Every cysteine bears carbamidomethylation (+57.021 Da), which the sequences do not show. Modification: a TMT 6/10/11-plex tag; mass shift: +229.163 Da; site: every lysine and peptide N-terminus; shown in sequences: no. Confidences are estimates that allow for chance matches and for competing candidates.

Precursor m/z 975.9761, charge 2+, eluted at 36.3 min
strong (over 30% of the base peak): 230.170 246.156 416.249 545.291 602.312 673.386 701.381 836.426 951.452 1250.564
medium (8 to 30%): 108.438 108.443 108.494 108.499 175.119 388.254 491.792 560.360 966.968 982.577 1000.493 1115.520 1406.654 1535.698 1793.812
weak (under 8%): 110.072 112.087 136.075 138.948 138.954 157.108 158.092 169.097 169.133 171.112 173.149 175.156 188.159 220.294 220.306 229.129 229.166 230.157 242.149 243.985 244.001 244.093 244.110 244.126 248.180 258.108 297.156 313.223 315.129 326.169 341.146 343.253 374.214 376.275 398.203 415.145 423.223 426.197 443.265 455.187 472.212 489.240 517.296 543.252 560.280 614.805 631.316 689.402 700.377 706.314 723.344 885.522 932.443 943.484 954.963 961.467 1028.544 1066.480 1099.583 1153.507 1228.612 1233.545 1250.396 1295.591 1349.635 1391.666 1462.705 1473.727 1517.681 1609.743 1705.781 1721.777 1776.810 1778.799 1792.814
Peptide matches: {"WEGVPSDDLYANEAR": 0.99}
Mods: only the fixed ones; Matched intensity: 72%; Protein's organism: Oceanidesulfovibrio marinus; Order not shown by the fragments: N12-E13
Peak identities: y1 at 175.119; y2 at 246.156; y4 at 489.240; y5 at 560.280; y6 at 723.344; y7 at 836.426; y8 at 951.452; y9 at 1066.480; y10 at 1153.507; y11 at 1250.564; y12 at 1349.635; y13 at 1406.654; y14 at 1535.698; b1 at 416.249; b2 at 545.291; b3 at 602.312; b4 at 701.381; b7 at 1000.493; b8 at 1115.520; b9 at 1228.612; b10 at 1391.666; b11 at 1462.705; b13 at 1705.781; y1-H2O at 157.108; y1-NH3 at 158.092; y2-NH3 at 229.129; y4-NH3 at 472.212; y5-NH3 at 543.252; y6-NH3 at 706.314; y11-NH3 at 1233.545; y14-H2O at 1517.681; a1 at 388.254; a2 at 517.296; a4 at 673.386; parent-H2O++ at 966.968; int. NE at 244.093; int. ANE at 315.129; int. PSDD at 415.145; Imm-R-NH3 at 112.087; Imm-Y at 136.075; cleaved tag at 230.170

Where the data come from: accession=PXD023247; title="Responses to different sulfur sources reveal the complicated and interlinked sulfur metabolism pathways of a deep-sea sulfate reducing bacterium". Species of origin: Oceanidesulfovibrio marinus. Proteins were cut into peptides with trypsin. The spectra come from Q Exactive Plus, and fragmentation was by HCD.